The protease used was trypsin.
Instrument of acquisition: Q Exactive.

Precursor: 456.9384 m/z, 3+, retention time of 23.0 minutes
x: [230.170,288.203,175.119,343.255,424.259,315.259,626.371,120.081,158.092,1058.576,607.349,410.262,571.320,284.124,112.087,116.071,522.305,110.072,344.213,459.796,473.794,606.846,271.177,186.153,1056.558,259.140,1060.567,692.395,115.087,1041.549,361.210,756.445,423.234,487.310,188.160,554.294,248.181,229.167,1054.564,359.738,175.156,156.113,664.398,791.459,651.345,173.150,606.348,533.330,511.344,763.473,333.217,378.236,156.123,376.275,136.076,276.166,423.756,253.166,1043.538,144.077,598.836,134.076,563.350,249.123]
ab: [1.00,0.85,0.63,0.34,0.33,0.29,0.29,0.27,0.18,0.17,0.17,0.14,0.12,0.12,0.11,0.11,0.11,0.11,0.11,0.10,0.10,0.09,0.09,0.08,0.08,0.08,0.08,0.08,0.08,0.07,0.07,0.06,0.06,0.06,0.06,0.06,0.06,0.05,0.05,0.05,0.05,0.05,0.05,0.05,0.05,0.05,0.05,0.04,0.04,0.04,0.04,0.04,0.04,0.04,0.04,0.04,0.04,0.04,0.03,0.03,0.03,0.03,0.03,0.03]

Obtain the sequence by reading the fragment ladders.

At charge 3+, a precursor m/z of 456.9384 gives a neutral mass of 1367.793 Da.

y ladder, read from the C-terminal end, beginning with water plus a proton (19.018):
y1 175.119: +156.101 = R
y2 276.166: +101.047 = T
y3 423.234: +147.068 = F
y4 522.305: +99.071 = V
y5 651.345: +129.040 = E
Whole peptide (MH+) minus the last y ion: 717.46 = a gap that fits K(+229.16) + M, after taking off the terminal +229.16 (order open)

That gives {717.46}EVFTR; these steps do not settle the rest.

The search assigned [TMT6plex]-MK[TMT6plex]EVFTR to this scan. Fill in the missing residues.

The gap of 717.46 is [TMT6plex]-MK[TMT6plex], calculated 717.461.
Calculated mass 1367.800 Da; observed 1367.793 Da.

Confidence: 99%
Annotated peaks: 230.17 (tag ion), 175.12 (y1), 424.26 (b3(2+)), 120.08 (imm(F)), 158.09 (y1-NH3), 112.09 (imm(R-NH3)), 522.31 (y4), 473.79 (b4(2+)), 259.14 (y2-NH3), 361.21 (b1), 423.23 (y3), 359.74 (b2(2+)), 651.35 (y5), 333.22 (a1), 276.17 (y2)